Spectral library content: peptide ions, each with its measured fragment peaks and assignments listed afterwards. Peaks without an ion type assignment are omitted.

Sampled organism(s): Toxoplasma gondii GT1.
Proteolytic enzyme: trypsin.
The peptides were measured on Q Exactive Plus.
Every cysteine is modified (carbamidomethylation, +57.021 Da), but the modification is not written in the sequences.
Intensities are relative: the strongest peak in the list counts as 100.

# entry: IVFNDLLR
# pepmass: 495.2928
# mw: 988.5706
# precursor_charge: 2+
# mass/charge,Height,ion
72.081,24,imm(V)
86.097,100,imm(L/I)
112.087,2,imm(R-NH3)
120.081,46,imm(F)
158.093,2,y1-NH3
175.119,19,y1
185.164,44,a2
213.160,8,b2
219.148,8,VF-CO internal
247.141,2,VF internal
288.203,2,y2
377.143,3,FND internal
401.287,7,y3
516.315,3,y4
630.349,7,y5
777.423,42,y6
876.486,7,y7
How sure: 0.99